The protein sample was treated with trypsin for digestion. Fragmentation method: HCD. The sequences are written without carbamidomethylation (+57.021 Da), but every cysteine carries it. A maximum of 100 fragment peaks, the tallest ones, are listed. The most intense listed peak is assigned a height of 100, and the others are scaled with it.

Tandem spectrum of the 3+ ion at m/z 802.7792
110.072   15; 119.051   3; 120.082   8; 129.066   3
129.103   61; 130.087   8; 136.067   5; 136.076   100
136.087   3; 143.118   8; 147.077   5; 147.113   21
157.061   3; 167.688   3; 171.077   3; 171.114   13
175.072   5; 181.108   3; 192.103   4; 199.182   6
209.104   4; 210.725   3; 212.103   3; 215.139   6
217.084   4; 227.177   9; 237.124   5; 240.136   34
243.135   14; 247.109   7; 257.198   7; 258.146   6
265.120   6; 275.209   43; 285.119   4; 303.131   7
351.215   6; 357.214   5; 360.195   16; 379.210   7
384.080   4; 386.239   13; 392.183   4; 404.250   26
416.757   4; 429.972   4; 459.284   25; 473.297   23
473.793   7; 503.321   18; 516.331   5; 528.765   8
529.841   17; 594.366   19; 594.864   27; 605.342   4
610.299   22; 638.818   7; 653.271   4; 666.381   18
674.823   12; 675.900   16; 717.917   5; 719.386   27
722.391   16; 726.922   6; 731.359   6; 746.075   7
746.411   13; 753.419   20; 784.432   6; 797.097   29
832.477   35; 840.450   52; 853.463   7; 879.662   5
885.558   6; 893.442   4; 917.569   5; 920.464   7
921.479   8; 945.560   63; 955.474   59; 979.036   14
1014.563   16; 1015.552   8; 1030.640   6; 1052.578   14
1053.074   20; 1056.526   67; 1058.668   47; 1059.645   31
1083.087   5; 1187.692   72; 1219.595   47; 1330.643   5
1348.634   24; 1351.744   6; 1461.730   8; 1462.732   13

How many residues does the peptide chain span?
21 residues.

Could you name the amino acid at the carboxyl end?
Lysine (K).

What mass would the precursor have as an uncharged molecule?
The neutral mass is 2405.316 Da, from (m/z − 1.00728) × 3.

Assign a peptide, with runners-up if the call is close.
{"GLAHAIRLLLEYTDSSYVEKK": "firm, 99%"}

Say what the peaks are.
110.07  imm(H)
129.10  y_1-H2O
130.09  y_1-NH3
136.08  imm(Y)
143.12  a_2
147.08  internal SS-CO
147.11  y_1
157.06  internal SS-H2O
171.11  b_2
175.07  internal SS
181.11  internal AH-CO
199.18  internal LL-CO
209.10  internal AH
215.14  internal LE-CO
217.08  internal TD
227.18  internal LL
237.12  internal YT-CO
240.14  internal EK-H2O
243.14  internal LE
247.11  internal YT-H2O
257.20  y_2-H2O
258.15  internal EK
265.12  internal YT
275.21  y_2
351.22  b_7-H2O++
357.21  internal VEK
379.21  b_4
386.24  y_3-H2O
392.18  internal YVE
404.25  y_3
416.76  b_8++
473.30  b_9++
503.32  y_4
528.77  y_9++
529.84  b_10++
594.37  b_11++
594.86  b_11++ isotope
610.30  y_10++
666.38  y_5
674.82  y_11++
675.90  b_12++
717.92  b_13-NH3++
722.39  y_18+++
731.36  y_12++
746.08  y_19+++
746.41  y_19+++ isotope
753.42  y_6
797.10  prec-NH3+++
840.45  y_7
955.47  y_8
979.04  y_16++
1014.56  y_17++
1056.53  y_9
1058.67  b_10
1083.09  y_18++
1219.60  y_10
1348.63  y_11
1461.73  y_12
1462.73  y_12 isotope